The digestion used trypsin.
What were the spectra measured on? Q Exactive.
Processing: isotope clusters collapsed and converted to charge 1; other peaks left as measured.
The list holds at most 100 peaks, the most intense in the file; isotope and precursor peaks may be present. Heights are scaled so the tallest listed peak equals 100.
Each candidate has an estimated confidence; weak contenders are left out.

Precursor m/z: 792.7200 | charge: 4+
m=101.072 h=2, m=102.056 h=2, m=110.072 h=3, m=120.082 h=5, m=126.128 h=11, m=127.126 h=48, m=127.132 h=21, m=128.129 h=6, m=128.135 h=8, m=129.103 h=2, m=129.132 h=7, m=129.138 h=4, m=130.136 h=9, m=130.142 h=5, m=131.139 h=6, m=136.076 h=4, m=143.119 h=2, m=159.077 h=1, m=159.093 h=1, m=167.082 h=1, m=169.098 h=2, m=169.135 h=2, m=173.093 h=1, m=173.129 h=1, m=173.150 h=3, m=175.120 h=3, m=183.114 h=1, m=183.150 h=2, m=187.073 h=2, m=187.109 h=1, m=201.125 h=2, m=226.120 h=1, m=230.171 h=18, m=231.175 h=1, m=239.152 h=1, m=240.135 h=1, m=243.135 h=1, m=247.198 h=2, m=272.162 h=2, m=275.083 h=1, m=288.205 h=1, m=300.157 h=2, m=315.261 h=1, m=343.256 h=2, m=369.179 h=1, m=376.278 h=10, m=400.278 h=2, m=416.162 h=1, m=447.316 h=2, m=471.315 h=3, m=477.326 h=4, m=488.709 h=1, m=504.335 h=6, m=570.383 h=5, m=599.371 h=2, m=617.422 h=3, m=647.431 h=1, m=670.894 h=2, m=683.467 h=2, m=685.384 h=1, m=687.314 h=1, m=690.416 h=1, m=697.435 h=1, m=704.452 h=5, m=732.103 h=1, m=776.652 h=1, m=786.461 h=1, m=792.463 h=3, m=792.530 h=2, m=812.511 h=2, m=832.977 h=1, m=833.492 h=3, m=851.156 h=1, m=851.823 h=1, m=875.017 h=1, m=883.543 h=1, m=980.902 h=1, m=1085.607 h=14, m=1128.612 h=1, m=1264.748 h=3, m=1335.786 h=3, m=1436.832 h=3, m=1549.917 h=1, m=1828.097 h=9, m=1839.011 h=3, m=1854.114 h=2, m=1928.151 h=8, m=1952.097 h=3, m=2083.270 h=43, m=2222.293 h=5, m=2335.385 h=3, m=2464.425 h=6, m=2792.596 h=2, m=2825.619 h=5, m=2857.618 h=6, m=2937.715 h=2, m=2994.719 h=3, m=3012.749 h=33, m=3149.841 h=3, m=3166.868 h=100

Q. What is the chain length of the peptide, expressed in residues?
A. Its length is 24 residues.

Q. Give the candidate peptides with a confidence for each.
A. [TMT6plex]-LGAVIEASDVRPAVK[TMT6plex]EQIESLGAK[TMT6plex]
Conf.: confident, 99%

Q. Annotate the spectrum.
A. imm. Q at 101.07, imm. E at 102.06, reporter at 126.13, reporter at 127.13, reporter at 127.13, reporter at 128.13, reporter at 128.14, reporter at 129.13, reporter at 129.14, reporter at 130.14, reporter at 130.14, reporter at 131.14, whole tag at 230.17, whole tag isotope at 231.18, a1 at 315.26, b1 at 343.26, y1 at 376.28, b2 at 400.28, y2 at 447.32, b3 at 471.32, y3 at 504.34, b4 at 570.38, y4 at 617.42, b11(2+) at 670.89, b5 at 683.47, y5 at 704.45, b6 at 812.51, y6 at 833.49, b20(3+) at 851.16, b7 at 883.54, b9 at 1085.61, y13 at 1828.10, y15 at 2083.27, b17 at 2222.29, b18 at 2335.39, b19 at 2464.43, b23 at 2792.60, y23 at 2825.62

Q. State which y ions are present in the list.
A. y1, y2, y3, y4, y5, y6, y13, y15 and y23.

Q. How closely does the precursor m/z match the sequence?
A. theoretical_mz=792.7206; error=-0.8 ppm.

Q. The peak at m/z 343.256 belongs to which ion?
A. mz=343.256; ion=b1; description=the first residue (L), charge 1+

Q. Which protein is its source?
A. NAD(P) transhydrogenase subunit alpha part 1 (pntAa3, Q0K718), residues 186 to 209 (not unique: other genes encoding it, 1).